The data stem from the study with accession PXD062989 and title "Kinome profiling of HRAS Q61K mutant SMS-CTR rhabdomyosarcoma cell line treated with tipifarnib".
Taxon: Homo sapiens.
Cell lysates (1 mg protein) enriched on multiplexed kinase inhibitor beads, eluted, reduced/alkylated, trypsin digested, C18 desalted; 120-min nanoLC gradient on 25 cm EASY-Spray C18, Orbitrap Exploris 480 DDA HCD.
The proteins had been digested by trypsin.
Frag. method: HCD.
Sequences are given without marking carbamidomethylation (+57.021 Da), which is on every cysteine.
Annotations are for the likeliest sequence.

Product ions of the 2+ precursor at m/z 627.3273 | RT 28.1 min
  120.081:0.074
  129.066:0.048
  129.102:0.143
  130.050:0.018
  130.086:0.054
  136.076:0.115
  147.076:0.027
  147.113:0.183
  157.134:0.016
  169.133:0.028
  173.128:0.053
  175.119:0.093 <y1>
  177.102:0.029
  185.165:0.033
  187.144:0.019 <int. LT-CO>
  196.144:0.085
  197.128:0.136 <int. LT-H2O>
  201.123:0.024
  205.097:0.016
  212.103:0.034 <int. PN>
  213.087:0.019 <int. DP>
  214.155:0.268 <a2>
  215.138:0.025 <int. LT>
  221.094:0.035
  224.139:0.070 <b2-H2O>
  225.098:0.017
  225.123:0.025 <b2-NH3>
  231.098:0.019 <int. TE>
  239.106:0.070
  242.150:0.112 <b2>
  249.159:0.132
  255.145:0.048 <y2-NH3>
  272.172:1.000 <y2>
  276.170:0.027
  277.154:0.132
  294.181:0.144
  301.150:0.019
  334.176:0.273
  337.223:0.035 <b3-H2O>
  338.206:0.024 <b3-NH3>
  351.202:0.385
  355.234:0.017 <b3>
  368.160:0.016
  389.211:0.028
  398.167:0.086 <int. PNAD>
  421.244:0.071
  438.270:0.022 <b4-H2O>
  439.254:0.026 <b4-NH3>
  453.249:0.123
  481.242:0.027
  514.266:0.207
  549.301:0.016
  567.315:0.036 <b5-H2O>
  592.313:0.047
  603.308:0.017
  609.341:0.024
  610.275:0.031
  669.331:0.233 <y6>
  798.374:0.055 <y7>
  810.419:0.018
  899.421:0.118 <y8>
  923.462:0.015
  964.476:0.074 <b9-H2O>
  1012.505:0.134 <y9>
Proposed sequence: QILTEPNADPR [99%]
Mods: none; Molecular formula: C53H88N16O19; Monoisotopic mass: 1252.6412 Da; Cleavages seen: 6 of 10; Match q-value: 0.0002; Protein's organism: Homo sapiens; Neutral mass: 1252.640 Da; Peptide ends: one end was not made by the enzyme; Order not shown by the fragments: Q1-I2, P6-D9